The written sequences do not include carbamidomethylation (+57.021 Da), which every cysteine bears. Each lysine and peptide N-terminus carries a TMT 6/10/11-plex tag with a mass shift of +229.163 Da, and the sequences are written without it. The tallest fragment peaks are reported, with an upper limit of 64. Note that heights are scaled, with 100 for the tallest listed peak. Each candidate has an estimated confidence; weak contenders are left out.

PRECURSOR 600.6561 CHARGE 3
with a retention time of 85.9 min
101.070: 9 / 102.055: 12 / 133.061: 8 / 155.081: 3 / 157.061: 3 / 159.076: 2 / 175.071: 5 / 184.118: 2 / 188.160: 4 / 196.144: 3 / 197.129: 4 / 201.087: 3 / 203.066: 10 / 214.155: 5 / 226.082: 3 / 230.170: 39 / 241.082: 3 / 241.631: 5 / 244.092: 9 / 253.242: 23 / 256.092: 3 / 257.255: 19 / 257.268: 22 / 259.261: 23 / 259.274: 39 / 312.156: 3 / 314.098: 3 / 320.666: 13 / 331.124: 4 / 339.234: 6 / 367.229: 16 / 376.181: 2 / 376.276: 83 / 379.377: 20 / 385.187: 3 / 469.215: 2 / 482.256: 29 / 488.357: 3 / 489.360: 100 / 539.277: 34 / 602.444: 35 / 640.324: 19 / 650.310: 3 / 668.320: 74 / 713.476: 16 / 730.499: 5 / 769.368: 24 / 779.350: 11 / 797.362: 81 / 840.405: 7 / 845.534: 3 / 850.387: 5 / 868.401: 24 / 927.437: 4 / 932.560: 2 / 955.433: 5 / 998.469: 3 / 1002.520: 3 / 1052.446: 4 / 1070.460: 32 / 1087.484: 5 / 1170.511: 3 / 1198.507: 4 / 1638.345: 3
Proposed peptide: DHGMADVDLQLK
Reliability: 0.70
Next best: DHGMADVDQLLK - 0.20
The order of two neighbouring residues is in doubt.
Neutral mass: 1798.946 Da
Fragment assignments (first sequence):
101.070: 9 = immonium Q / 102.055: 12 = ? / 133.061: 8 = ? / 155.081: 3 = ? / 157.061: 3 = ? / 159.076: 2 = ? / 175.071: 5 = ? / 184.118: 2 = ? / 188.160: 4 = ? / 196.144: 3 = ? / 197.129: 4 = ? / 201.087: 3 = ? / 203.066: 10 = ? / 214.155: 5 = ? / 226.082: 3 = ? / 230.170: 39 = intact tag / 241.082: 3 = ? / 241.631: 5 = b2++ / 244.092: 9 = ? / 253.242: 23 = ? / 256.092: 3 = ? / 257.255: 19 = ? / 257.268: 22 = ? / 259.261: 23 = ? / 259.274: 39 = ? / 312.156: 3 = ? / 314.098: 3 = ? / 320.666: 13 = ? / 331.124: 4 = ? / 339.234: 6 = ? / 367.229: 16 = ? / 376.181: 2 = ? / 376.276: 83 = y1 / 379.377: 20 = ? / 385.187: 3 = ? / 469.215: 2 = ? / 482.256: 29 = b2 / 488.357: 3 = ? / 489.360: 100 = y2 / 539.277: 34 = b3 / 602.444: 35 = ? / 640.324: 19 = ? / 650.310: 3 = ? / 668.320: 74 = ? / 713.476: 16 = y4-NH3 / 730.499: 5 = y4 / 769.368: 24 = ? / 779.350: 11 = ? / 797.362: 81 = ? / 840.405: 7 = ? / 845.534: 3 = y5 / 850.387: 5 = ? / 868.401: 24 = ? / 927.437: 4 = ? / 932.560: 2 = ? / 955.433: 5 = ? / 998.469: 3 = ? / 1002.520: 3 = ? / 1052.446: 4 = ? / 1070.460: 32 = ? / 1087.484: 5 = ? / 1170.511: 3 = ? / 1198.507: 4 = ? / 1638.345: 3 = ?

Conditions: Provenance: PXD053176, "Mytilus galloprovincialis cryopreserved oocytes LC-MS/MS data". The sample was prepared from Mytilus galloprovincialis. The sample: material: oocytes; multiplexed conditions: seawater control, DMSO 1.5 M, ethylene glycol 1.5 M, each cryoprotectant with flash freezing or monitored slow freezing; fraction: 1. Proteolysis was carried out with trypsin. Instrument | LTQ Orbitrap Elite.